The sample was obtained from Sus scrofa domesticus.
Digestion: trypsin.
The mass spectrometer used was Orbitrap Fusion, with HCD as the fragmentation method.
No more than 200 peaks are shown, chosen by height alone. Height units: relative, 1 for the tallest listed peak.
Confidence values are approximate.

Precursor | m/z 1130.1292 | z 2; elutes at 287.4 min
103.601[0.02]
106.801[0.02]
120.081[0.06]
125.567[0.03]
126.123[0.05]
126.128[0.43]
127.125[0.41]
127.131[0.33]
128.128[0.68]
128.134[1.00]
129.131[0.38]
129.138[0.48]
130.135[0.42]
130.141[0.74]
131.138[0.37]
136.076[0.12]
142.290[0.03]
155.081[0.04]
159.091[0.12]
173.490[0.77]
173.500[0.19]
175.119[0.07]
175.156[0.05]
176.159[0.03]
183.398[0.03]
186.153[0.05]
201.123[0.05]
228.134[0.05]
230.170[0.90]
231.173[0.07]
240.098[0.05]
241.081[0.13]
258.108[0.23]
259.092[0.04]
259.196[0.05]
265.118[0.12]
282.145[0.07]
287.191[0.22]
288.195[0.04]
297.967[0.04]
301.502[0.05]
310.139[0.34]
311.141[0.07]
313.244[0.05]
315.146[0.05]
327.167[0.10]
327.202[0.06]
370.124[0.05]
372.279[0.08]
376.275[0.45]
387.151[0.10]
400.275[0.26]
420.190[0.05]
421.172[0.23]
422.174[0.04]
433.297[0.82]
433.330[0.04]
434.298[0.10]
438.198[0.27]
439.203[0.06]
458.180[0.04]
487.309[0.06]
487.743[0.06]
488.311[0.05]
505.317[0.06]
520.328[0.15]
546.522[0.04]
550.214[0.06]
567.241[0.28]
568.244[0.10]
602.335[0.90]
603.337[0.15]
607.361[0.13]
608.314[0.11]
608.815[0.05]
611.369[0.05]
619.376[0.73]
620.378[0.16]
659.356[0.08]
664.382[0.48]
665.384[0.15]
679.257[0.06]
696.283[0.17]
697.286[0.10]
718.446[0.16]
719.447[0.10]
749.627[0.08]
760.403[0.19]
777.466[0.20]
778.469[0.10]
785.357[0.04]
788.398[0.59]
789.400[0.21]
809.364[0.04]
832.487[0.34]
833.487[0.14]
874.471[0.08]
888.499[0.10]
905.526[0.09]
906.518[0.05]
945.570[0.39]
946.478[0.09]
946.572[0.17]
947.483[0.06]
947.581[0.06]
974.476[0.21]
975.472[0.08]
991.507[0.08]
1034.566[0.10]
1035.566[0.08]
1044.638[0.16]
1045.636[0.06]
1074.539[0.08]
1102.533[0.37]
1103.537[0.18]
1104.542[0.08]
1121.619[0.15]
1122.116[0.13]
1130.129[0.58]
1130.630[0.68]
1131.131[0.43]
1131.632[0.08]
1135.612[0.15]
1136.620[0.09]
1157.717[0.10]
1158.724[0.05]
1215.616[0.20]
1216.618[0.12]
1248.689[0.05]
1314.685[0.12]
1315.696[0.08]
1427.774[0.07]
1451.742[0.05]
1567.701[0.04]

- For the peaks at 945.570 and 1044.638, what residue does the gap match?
  The two peaks differ by 99.068; this matches valine (V), residue mass 99.068.

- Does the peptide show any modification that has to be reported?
  Yes - a TMT 6/10/11-plex tag on the N-terminus and a TMT 6/10/11-plex tag on K16.

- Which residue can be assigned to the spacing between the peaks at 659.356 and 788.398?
  Here the gap is 129.042, a match for glutamate (E) with its residue mass of 129.043.

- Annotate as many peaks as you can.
  y1+ +K(+229.16)	376.275
y2+ +G	433.297
y3+ +W	619.376
y4+ +V	718.446
y5+ +N	832.487
y6+ +L	945.570
y7+ +V	1044.638
y8+ +L	1157.717
b1+ +(+229.16)-G	287.191
b2+ +L	400.275
b3+ +S	487.309
b4+ +D	602.335
b5+ +G	659.356
b6+ +E	788.398
b7+ +W	974.476
b8+ +Q	1102.533
b9+ +L	1215.616
b10+ +V	1314.685
b11+ +L	1427.774
a1+	259.196
a2+	372.279
a6+	760.403
a7+	946.478
a8+	1074.539
precursor-NH3++	1121.619
precursor++	1130.129
internal LS	201.123
internal LN	228.134
internal WQ	315.146
internal VLN	327.202
Imm-W	159.091
tag ion	230.170
reporter	126.123
reporter	126.128
reporter	127.125
reporter	127.131
reporter	128.128
reporter	128.134
reporter	129.131
reporter	129.138
reporter	130.135
reporter	130.141
reporter	131.138
tag ion iso1	231.173
b1+ iso1	288.195
y2+ iso1	434.298
b4+ iso1	603.337
y3+ iso1	620.378
y4+ iso1	719.447
b6+ iso1	789.400
y5+ iso1	833.487
y6+ iso1	946.572
a7+ iso1	947.483
y6+ iso2	947.581
b7+ iso1	975.472
y7+ iso1	1045.636
b8+ iso1	1103.537
b8+ iso2	1104.542
precursor-NH3++ iso1	1122.116
precursor++ iso1	1130.630
precursor++ iso2	1131.131
precursor++ iso3	1131.632
y8+ iso1	1158.724
b9+ iso1	1216.618
b10+ iso1	1315.696

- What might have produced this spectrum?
  (+229.16)-GLSDGEWQLVLNVWGK(+229.16), probability 99%

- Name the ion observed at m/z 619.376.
  m/z 619.376, ion y3+, the last 3 residues (WGK), charge 1+.

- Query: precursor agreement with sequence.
  Calculation gives m/z 1130.1305, hence an error of -1.2 ppm.